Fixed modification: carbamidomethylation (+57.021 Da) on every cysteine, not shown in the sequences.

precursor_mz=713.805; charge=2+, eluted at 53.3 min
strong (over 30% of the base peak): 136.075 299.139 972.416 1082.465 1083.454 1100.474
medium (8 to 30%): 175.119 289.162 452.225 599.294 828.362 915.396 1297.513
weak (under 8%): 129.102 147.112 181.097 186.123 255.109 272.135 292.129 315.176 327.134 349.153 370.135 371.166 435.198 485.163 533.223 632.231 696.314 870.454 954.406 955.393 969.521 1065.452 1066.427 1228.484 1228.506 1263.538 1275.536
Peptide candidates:
- YYQGSDNFYNR	secure, 99%
Elemental formula: C64H83N17O21
Bond coverage: 9 of 10
Protein: Uncharacterized protein (g.16032, A0A1B6H2X9)
Order not shown by the fragments: D6-N7
Peaks accounted for:
m/z 136.075: immonium Y
m/z 175.119: y1
m/z 272.135: y2-NH3
m/z 289.162: y2
m/z 292.129: YQ internal
m/z 299.139: a2
m/z 327.134: b2
m/z 349.153: YQG internal
m/z 435.198: y3-NH3
m/z 452.225: y3
m/z 599.294: y4
m/z 696.314: y5-NH3
m/z 828.362: y6
m/z 915.396: y7
m/z 954.406: y8-H2O
m/z 955.393: y8-NH3
m/z 972.416: y8
m/z 1082.465: y9-H2O
m/z 1083.454: y9-NH3
m/z 1100.474: y9
m/z 1263.538: y10

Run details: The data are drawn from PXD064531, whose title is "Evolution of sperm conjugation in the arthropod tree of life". Sample conditions: organism: Cuerna striata; material: spermatostyles (pooled from several males); extract: SDS-PAGE gel slice, in-gel tryptic digest; fraction: gel slice 2. Proteins were proteolysed with trypsin. Instrument: Orbitrap Fusion Lumos.